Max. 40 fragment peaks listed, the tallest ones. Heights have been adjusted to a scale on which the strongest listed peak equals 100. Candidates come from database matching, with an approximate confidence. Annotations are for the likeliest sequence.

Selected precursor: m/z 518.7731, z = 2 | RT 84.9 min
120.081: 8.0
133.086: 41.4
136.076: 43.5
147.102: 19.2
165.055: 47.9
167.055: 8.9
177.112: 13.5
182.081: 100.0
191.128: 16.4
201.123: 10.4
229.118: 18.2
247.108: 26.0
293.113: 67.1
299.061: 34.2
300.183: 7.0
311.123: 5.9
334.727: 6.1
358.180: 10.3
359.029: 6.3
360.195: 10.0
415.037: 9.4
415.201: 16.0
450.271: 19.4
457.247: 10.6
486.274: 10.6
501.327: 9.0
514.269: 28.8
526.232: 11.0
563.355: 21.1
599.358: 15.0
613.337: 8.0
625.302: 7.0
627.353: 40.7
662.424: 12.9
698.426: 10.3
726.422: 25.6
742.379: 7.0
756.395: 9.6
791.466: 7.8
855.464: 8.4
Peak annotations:
y1 +Y	182.081
y2 +E	311.123
b4	415.201
b5 +V	514.269
b6 +I	627.353
b7 +V	726.422
b8 +E	855.464
y2-18	293.113
b5-64	450.271
b6-64	563.355
b7-64	662.424
b8-64	791.466
a5	486.274
a6	599.358
a7	698.426
internal-VE-28	201.123
internal-VE	229.118
internal-PLM[Oxidation]	358.180
internal-LM[Oxidation]V	360.195
internal-PLM[Oxidation]V	457.247
immonium Y	136.076
Candidate peptides:
* GPLM[Oxidation]VIVEY (prob. 0.99)
Elemental formula: C48H77N9O14S
Calculated mass: 1035.5311 Da
Backbone bonds with an ion: 5 of 8
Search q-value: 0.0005
From protein: Vascular endothelial growth factor receptor 1 (FLT1, P17948)

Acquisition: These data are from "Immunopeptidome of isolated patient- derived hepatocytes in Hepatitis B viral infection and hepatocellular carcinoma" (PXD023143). The analysed material came from Homo sapiens. Recorded for this sample: extract: HLA-I bound peptides (immunoprecipitation). The peptides went into the measurement without being digested by a protease. Acquired on Orbitrap Fusion Lumos with HCD.